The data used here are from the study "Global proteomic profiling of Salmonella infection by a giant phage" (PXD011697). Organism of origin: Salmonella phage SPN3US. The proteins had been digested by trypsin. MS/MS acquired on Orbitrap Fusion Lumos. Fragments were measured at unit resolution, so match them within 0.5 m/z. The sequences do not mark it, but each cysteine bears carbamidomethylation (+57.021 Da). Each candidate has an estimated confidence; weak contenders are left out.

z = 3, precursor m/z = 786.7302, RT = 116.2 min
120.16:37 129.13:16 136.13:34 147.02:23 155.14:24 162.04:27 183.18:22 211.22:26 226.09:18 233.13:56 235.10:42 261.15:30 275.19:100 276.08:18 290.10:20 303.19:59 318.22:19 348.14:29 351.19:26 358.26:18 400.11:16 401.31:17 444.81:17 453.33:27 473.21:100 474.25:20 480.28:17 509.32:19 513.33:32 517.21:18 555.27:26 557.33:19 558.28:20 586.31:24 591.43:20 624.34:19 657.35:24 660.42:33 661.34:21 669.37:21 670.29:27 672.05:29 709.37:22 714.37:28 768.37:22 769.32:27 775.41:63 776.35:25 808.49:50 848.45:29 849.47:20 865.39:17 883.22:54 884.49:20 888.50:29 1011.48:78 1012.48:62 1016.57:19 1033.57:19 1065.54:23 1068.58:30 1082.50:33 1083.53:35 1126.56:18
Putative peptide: (+26)-LYPLFDIAGPYAGADVNGFGFK
Confidence: 85%
Runners-up: anything else 15%
Explained intensity: 44%; From protein: Putative tail sheath protein (SPN3US_0256, G5DEZ9); Residues: 182-203; Taxon: Salmonella phage; Observed mass: 2357.169 Da
Fragment assignments: 120.16 (F immonium), 129.13 (y1-H2O), 136.13 (Y immonium), 147.02 (y1), 275.19 (a2), 303.19 (b2), 351.19 (y3), 400.11 (b3), 480.28 (y4-H2O or b8(2+)), 513.33 (b4), 555.27 (y5), 660.42 (b5), 669.37 (y6), 672.05 (y13(2+)), 768.37 (y7), 775.41 (b6), 776.35 (b6 M+1), 865.39 (y8-H2O), 888.50 (b7), 1011.48 (y10), 1012.48 (y10 M+1), 1016.57 (b9), 1065.54 (y11-NH3), 1082.50 (y11)